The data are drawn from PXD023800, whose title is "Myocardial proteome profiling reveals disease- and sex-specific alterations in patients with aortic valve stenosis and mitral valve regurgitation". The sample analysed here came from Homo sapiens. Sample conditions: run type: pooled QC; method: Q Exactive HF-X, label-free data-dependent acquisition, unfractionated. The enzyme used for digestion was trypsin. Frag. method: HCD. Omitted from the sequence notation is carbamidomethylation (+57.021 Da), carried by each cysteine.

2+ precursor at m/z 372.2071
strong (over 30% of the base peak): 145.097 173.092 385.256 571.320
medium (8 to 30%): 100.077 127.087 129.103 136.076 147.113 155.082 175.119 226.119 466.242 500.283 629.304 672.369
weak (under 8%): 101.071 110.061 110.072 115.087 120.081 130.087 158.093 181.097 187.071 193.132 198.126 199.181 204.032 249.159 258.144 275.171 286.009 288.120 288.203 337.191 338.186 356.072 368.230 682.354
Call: ATADPLR
Est. probability: 0.99
Mass error: +3.1 ppm
Intensity explained: 63%
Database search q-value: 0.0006
From protein: Sorbin and SH3 domain-containing protein 1 (SORBS1, Q9BX66)
Residues: 26-32
Protein's organism: Homo sapiens
Assignments: 145.097 [a2]; 155.082 [b2-18]; 158.093 [y1-17]; 173.092 [b2]; 175.119 [y1]; 187.071 [internal AD]; 226.119 [b3-18]; 288.120 [internal TAD]; 288.203 [y2]; 368.230 [y3-17]; 385.256 [y3]; 500.283 [y4]; 571.320 [y5]; 672.369 [y6]